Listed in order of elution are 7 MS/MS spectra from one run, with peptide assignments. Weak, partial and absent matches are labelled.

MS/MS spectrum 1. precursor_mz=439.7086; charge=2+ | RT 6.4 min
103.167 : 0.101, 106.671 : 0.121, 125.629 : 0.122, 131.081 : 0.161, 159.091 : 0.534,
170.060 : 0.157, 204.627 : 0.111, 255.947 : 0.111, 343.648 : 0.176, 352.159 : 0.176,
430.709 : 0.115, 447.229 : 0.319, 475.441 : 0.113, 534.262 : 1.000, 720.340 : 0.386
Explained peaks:
447.23,y4
534.26,y5
720.34,y6
352.16,y6-17^2
131.08,a2
430.71,precursor-18^2
159.09,imm W
Top candidate: GTWSNGTR
Assignment confidence: strong, 90%

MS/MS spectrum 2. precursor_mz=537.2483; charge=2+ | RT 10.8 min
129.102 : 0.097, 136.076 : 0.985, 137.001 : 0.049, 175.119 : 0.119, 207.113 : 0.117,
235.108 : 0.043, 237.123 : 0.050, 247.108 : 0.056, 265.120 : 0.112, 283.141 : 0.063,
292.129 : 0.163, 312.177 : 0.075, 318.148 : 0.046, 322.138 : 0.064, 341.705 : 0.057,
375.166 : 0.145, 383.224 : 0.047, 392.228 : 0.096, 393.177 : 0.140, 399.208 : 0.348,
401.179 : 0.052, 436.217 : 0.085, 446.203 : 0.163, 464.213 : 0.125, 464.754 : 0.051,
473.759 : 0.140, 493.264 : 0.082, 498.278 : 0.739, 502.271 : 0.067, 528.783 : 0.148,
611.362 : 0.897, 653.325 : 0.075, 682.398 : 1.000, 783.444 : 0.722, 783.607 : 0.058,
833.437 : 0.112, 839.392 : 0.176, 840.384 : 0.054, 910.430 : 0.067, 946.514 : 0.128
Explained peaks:
175.12,y1
653.33,y5
839.39,y7
910.43,y8
235.11,b2
292.13,b3
207.11,a2
136.08,imm Y
Top candidate: YAGEDVTYR
Assignment confidence: very strong, 98%
Likely interfering peptide: AGYTAIVSHR, 2+, precursor 537.79. Ions: y2 312.18, b4 393.18, y3 399.21, b5 464.21, y4 498.28, y5 611.36, y6 682.40, y7 783.44, y8 946.51

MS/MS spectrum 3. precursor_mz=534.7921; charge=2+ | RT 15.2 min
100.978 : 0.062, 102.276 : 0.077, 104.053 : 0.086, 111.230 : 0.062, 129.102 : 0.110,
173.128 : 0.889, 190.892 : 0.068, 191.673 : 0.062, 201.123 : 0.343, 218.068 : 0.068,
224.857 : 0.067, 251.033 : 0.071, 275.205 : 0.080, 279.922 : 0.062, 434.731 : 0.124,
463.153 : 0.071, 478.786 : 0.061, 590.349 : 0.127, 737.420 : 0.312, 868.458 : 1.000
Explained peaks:
275.21,y2
590.35,y5
737.42,y6
868.46,y7
434.73,y7^2
201.12,b2
129.10,y1-18
173.13,a2
104.05,imm M
Top candidate: TVMFDSIKK
Assignment confidence: very strong, 99%

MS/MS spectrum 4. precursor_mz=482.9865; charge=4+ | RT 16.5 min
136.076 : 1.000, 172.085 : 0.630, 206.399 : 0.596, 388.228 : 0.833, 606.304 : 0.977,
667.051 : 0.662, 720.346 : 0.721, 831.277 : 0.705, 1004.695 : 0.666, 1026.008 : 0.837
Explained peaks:
388.23,y3
606.30,y5
720.35,y6
136.08,imm Y
Top candidate: YSQKPTYGNVANSMNVR
Assignment confidence: weak, 60%
Next best: another sequence or form - weak, 40%

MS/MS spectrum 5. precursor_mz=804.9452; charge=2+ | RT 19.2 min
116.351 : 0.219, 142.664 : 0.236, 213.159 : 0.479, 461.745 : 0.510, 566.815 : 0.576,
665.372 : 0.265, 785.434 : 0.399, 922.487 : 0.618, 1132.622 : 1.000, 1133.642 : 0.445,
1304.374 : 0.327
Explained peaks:
785.43,y8
922.49,y9
461.75,y9^2
1132.62,y11
566.82,y11^2
213.16,b2
Top candidate: VIYTPIHGSGNVPVR
Assignment confidence: strong, 90%

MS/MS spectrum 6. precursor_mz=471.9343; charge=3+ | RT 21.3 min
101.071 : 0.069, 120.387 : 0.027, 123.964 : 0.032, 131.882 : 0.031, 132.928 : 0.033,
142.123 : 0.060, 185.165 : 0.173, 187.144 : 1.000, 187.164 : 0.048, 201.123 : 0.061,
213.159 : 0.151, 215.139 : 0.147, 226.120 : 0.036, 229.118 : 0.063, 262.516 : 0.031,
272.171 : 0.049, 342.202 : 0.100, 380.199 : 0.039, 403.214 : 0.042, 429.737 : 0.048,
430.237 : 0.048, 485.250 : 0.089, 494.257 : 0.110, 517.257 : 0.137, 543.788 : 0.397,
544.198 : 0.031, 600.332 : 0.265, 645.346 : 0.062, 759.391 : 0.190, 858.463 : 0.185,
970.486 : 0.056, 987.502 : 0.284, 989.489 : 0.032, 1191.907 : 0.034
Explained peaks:
272.17,y2
403.21,y3
517.26,y4
645.35,y5
759.39,y6
380.20,y6^2
858.46,y7
429.74,y7^2
987.50,y8
494.26,y8^2
543.79,y9^2
600.33,y10^2
215.14,b2
970.49,y8-17
485.25,y8-18^2
187.14,a2
185.17,int IV-28
201.12,int VE-28
213.16,int IV
229.12,int VE
342.20,int IVE
430.24,y7^2+i
Top candidate: TIIVEVNKNMPR
Assignment confidence: very strong, 99%

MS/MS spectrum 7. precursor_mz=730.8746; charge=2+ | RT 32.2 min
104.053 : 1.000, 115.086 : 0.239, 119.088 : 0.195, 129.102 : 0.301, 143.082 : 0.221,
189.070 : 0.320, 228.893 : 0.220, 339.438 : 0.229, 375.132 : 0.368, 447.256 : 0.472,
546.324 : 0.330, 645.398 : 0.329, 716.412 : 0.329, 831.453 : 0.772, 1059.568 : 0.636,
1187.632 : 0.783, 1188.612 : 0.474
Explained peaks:
447.26,y5
546.32,y6
645.40,y7
831.45,y9
1059.57,y11
1187.63,y13
143.08,b2
129.10,y1-18
115.09,a2
189.07,int MG
375.13,int MGAD
104.05,imm M
Top candidate: AAMGADLDAVVAAASK
Assignment confidence: strong, 90%

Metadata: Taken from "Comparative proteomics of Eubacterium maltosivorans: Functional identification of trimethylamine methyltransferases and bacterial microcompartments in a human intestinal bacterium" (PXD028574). Organism: Eubacterium maltosivorans. Eubacterium maltosivorans, a human gut bacterium, was grown on different quaternary amines (carnitine, choline, betaine) and a further condition to identify proteins such as trimethylamine methyltransferases and bacterial microcompartment proteins involved in their degradation. Each condition was done in two biological replicates and analysed by shotgun proteomics. The sample: material: cells; medium: basal medium with 2.5 g/L peptone and 2.5 g/L yeast extract; treatment: betaine; dose: 20 mM; time: late exponential phase. Peptides were generated by digestion with trypsin. Instrument used: Orbitrap Exploris 480. Fragmentation used: HCD.